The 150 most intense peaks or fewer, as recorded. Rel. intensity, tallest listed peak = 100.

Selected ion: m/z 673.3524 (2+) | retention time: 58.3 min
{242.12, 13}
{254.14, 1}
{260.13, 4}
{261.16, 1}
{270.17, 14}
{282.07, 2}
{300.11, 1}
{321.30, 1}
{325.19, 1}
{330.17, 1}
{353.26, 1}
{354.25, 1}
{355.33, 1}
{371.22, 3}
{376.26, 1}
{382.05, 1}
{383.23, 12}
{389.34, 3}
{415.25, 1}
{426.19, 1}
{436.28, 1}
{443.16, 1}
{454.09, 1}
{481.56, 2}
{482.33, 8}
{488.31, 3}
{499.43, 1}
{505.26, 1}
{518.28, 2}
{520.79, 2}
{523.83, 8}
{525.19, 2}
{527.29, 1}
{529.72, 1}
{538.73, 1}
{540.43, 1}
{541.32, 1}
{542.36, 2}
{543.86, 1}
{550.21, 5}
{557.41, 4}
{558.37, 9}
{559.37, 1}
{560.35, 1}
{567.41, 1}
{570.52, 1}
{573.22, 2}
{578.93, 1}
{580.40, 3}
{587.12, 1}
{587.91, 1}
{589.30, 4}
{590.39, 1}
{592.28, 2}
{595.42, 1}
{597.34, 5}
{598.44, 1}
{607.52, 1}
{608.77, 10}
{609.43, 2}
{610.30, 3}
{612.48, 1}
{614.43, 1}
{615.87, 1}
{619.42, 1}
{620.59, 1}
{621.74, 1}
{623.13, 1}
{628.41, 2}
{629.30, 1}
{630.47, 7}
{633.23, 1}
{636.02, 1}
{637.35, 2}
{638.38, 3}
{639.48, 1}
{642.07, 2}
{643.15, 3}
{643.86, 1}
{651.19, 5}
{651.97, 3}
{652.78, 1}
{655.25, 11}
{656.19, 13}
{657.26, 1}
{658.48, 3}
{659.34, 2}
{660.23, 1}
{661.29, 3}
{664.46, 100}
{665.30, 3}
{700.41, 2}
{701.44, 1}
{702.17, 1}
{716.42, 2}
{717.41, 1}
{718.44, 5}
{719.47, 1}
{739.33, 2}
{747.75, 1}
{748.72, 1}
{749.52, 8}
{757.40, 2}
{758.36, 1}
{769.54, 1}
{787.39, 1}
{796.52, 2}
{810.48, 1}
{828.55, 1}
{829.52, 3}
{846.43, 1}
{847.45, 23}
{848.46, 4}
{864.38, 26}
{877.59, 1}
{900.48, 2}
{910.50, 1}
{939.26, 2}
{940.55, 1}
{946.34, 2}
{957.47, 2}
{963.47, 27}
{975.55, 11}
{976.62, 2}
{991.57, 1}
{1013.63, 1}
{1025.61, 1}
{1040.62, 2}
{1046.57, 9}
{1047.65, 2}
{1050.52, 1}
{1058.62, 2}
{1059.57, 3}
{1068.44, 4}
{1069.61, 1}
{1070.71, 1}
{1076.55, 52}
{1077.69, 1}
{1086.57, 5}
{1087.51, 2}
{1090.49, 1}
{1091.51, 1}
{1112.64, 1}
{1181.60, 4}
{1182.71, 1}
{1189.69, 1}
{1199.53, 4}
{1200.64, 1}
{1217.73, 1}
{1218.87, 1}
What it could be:
* (cam)-VIIVDAQNDSSK, moderate, 65%
* EGIAKEEAEELK, very weak, 5%
The fragments do not clearly separate these candidates.
Peak annotations under the best match: 664.46 is precursor-H2O 2+ | 1076.55 is y10 | 963.47 is y9 | 864.38 is y8 | 270.17 is b2 | 242.12 is a2 | 383.23 is b3 | 482.33 is b4 | 597.34 is b5 | 550.21 is y5 | 1181.60 is b11-H2O | 1199.53 is b11 | 1059.57 is y10-NH3 | 661.29 is y6-NH3 | 796.52 is b7 | 946.34 is y9-NH3 | 1077.69 is y10 isotope | 1200.64 is b11 isotope | 1182.71 is b11-H2O isotope | 598.44 is b5 isotope

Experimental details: Organism of origin: Bacillus subtilis subsp. subtilis str. 168. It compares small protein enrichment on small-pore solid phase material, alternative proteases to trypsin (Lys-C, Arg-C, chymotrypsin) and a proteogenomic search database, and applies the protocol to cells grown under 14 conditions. Cleaved with trypsin. These are CID spectra. MS2 resolution: low (0.5 m/z tolerance).